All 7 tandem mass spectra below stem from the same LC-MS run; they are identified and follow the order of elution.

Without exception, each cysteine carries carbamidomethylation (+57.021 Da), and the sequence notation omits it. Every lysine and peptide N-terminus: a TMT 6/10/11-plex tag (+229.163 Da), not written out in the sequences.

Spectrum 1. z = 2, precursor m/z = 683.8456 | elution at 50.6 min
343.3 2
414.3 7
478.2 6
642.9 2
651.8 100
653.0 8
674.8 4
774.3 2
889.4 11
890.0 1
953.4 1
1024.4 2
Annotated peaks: 478.2 -> y4, 343.3 -> b1, 414.3 -> b2, 774.3 -> b6, 889.4 -> b7, 674.8 -> precursor-H2O^2
Matches:
  LASGSEDGM(ox)VR | 90%
Calculated monoisotopic mass: 1365.6761 Da; Precursor mass error: +0.4 ppm; Protein: Serine-threonine kinase receptor-associated protein (PAPYR_8523, A0ABQ8UG32); Precursor neutral mass: 1365.677 Da

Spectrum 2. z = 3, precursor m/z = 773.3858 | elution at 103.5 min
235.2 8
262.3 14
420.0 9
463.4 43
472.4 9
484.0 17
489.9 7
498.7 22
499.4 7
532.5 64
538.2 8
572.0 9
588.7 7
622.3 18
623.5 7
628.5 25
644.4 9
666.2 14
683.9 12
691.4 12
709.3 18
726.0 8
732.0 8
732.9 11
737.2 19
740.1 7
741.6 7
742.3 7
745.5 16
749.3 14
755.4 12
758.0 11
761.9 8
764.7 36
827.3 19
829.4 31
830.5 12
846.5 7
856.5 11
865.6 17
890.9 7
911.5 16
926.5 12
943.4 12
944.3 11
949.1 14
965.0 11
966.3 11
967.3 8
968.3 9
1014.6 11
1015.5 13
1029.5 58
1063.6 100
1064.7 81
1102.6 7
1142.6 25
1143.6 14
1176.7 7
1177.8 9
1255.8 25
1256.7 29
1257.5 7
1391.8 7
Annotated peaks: 262.3 -> y2, 538.2 -> y4, 666.2 -> y5, 829.4 -> y6, 484.0 -> y7^2, 1063.6 -> y8, 532.5 -> y8^2, 1176.7 -> y9, 588.7 -> y9^2, 732.0 -> y12^2, 622.3 -> b4, 709.3 -> b5, 856.5 -> b6, 943.4 -> b7, 472.4 -> b7^2, 1014.6 -> b8, 1142.6 -> b9, 572.0 -> b9^2, 1255.8 -> b10, 628.5 -> b10^2, 745.5 -> b12^2, 827.3 -> b13^2, 890.9 -> b14^2, 965.0 -> b15^2, 691.4 -> b5-H2O, 966.3 -> y16^2 or y7, 623.5 -> b4 13C, 830.5 -> y6 13C, 1064.7 -> y8 13C, 1143.6 -> b9 13C
Matches:
  TGAYSFSAQLPHYQFESR | 99%
Calculated monoisotopic mass: 2317.1330 Da; Precursor mass error: +1.1 ppm; Protein: Nodal modulator 3 (PAPYR_3891, A0ABQ8UQM5); Precursor neutral mass: 2317.136 Da

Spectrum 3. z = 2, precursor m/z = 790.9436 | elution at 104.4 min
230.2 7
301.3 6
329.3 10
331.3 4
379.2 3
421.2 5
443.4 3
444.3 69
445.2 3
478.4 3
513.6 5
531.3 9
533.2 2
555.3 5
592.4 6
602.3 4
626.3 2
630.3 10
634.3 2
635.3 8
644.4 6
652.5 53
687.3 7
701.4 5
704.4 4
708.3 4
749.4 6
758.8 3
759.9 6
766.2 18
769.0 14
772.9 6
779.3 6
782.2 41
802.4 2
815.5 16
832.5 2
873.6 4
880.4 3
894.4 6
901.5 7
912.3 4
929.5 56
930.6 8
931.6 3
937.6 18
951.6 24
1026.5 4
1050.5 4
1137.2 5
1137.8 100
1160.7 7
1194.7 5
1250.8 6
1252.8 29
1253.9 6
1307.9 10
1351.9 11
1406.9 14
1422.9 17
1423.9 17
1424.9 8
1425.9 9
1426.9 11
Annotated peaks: 421.2 -> y3, 937.6 -> y9, 1050.5 -> y10, 1137.8 -> y11, 1250.8 -> y12, 331.3 -> b1, 444.3 -> b2, 531.3 -> b3, 644.4 -> b4, 701.4 -> b5, 802.4 -> b6, 873.6 -> b7, 1160.7 -> b10, 1307.9 -> b11, 1406.9 -> b12, 782.2 -> precursor-H2O^2, 445.2 -> b2 13C
Matches:
  TLSIGTAGTEFVR | 99%
Calculated monoisotopic mass: 1579.8773 Da; Precursor mass error: -2.9 ppm; Protein: YjjI family glycine radical enzyme (PAPYR_3993, A0ABQ8UL40); Precursor neutral mass: 1579.873 Da

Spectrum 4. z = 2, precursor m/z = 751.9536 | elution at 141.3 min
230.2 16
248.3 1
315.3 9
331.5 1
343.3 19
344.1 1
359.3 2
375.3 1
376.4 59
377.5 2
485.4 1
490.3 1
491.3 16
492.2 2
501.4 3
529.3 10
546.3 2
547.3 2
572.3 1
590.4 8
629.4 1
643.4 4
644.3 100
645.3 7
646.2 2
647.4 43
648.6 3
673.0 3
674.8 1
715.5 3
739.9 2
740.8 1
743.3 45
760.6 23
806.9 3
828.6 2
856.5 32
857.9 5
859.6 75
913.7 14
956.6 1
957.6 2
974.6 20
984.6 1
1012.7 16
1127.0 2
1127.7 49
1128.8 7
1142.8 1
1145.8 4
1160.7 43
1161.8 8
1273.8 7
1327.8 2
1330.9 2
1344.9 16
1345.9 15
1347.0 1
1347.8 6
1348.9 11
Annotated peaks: 376.4 -> y1, 491.3 -> y2, 590.4 -> y3, 647.4 -> y4, 760.6 -> y5, 859.6 -> y6, 974.6 -> y7, 1160.7 -> y8, 343.3 -> b1, 529.3 -> b2, 644.3 -> b3, 856.5 -> b5, 913.7 -> b6, 1012.7 -> b7, 1127.7 -> b8, 315.3 -> a1, 501.4 -> a2, 715.5 -> a4, 743.3 -> precursor-H2O^2, 377.5 -> y1 13C, 492.2 -> y2 13C, 645.3 -> b3 13C, 1128.8 -> b8 13C, 1161.8 -> y8 13C
Matches:
  IWDVLGVDK | 99%
Calculated monoisotopic mass: 1501.8910 Da; Precursor mass error: +1.1 ppm; Protein: MFS transporter (PAPYR_7197, A0ABQ8UI42); Precursor neutral mass: 1501.893 Da

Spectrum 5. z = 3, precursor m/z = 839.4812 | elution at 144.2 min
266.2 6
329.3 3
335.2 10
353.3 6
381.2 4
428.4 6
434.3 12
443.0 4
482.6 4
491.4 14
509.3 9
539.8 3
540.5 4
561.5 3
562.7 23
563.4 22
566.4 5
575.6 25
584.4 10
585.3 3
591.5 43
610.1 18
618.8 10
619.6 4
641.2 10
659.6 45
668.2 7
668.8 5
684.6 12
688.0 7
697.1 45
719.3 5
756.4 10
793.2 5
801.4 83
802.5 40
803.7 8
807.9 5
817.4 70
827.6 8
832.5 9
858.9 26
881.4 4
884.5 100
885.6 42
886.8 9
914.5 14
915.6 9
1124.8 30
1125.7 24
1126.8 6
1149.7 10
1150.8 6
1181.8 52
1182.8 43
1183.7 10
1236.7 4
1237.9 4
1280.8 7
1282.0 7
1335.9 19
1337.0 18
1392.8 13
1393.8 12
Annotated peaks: 801.4 -> y7, 914.5 -> y8, 1124.8 -> y10, 1181.8 -> y11, 1280.8 -> y12, 641.2 -> y12^2, 684.6 -> y13^2, 817.4 -> y16^2, 881.4 -> y17^2, 329.3 -> b1, 428.4 -> b2, 584.4 -> b4, 756.4 -> b6, 884.5 -> b7, 491.4 -> b8^2, 1149.7 -> b10, 575.6 -> b10^2, 1236.7 -> b11, 618.8 -> b11^2, 1335.9 -> b12, 1392.8 -> b13, 697.1 -> b13^2, 858.9 -> b16^2, 566.4 -> b4-H2O, 610.1 -> b11-H2O^2, 659.6 -> b12-H2O^2, 688.0 -> b13-H2O^2, 793.2 -> b15-H2O^2, 591.5 -> y5 or y11^2, 585.3 -> b4 13C, 802.5 -> y7 13C, 885.6 -> b7 13C, 915.6 -> y8 13C, 1125.7 -> y10 13C, 1150.8 -> b10 13C, 1182.8 -> y11 13C, 1282.0 -> y12 13C, 1337.0 -> b12 13C, 1393.8 -> b13 13C
Matches:
  VVGVGDQPPASVGPILPLTDSIR | 99%
Calculated monoisotopic mass: 2515.4213 Da; Precursor mass error: +0.2 ppm; Protein: E3 ubiquitin-protein ligase (PAPYR_3188, A0ABQ8UN07); Precursor neutral mass: 2515.422 Da

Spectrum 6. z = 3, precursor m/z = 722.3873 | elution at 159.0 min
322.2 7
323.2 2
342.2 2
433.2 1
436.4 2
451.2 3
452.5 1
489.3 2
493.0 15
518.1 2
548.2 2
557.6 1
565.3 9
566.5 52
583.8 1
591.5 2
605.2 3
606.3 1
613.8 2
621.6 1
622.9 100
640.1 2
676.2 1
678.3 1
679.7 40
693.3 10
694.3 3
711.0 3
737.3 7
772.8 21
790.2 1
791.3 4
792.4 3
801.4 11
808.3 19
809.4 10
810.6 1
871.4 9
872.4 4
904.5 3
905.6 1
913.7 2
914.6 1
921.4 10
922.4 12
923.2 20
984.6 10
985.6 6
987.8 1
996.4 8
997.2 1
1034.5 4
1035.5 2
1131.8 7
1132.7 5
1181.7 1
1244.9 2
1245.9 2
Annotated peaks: 322.2 -> y2, 451.2 -> y3, 565.3 -> y4, 693.3 -> y6, 808.3 -> y7, 921.4 -> y8, 1034.5 -> y9, 871.4 -> b6, 984.6 -> b7, 493.0 -> b7^2, 1131.8 -> b8, 566.5 -> b8^2, 1244.9 -> b9, 622.9 -> b9^2, 679.7 -> b10^2, 772.8 -> b12^2, 801.4 -> b13^2, 922.4 -> b15^2, 605.2 -> y5-NH3, 791.3 -> y7-NH3, 904.5 -> y8-NH3, 606.3 -> y5-NH3 13C, 694.3 -> y6 13C, 792.4 -> y7-NH3 13C, 809.4 -> y7 13C, 872.4 -> b6 13C, 905.6 -> y8-NH3 13C, 985.6 -> b7 13C, 1035.5 -> y9 13C, 1132.7 -> b8 13C
Matches:
  VLNEGELFLLDAGNEFR | 99%
Calculated monoisotopic mass: 2164.1367 Da; Precursor mass error: +1.5 ppm; Protein: Xaa-Pro dipeptidase (PAPYR_15, A0ABQ8V168); Precursor neutral mass: 2164.140 Da

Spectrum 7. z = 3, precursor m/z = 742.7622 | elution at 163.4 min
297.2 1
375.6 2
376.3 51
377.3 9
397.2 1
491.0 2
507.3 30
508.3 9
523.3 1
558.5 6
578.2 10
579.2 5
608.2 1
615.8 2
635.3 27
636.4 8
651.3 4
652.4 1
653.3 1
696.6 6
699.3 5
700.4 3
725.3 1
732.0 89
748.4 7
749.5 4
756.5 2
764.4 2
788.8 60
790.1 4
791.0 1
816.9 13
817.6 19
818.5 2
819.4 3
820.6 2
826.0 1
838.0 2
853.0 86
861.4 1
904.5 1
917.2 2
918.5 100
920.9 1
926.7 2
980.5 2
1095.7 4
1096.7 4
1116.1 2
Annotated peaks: 376.3 -> y1, 651.3 -> y4, 699.3 -> b4, 1095.7 -> b8, 696.6 -> b11^2, 732.0 -> b12^2, 788.8 -> b13^2, 816.9 -> b14^2, 853.0 -> b15^2, 377.3 -> y1 13C, 652.4 -> y4 13C
Matches:
  AVWIPALDPAQALGAM(ox)K | 90%
Calculated monoisotopic mass: 2225.2648 Da; Precursor mass error: -0.0 ppm; Protein: AMP-activated protein kinase glycogen-binding domain-containing protein (PAPYR_6562, A0ABQ8UGH8); Precursor neutral mass: 2225.265 Da

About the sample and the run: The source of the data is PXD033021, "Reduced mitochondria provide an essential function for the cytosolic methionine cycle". The biological material was derived from Paratrimastix pyriformis. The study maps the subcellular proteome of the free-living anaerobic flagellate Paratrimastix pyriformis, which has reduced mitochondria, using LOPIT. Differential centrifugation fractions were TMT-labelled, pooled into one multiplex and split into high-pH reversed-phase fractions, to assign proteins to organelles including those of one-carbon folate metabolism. Conditions of this sample: material: cells; tmt channels: differential centrifugation subcellular fractions (LOPIT). Digest: trypsin. Instrument = Orbitrap Fusion; fragmentation = CID. MS2 resolution: low (0.5 m/z tolerance).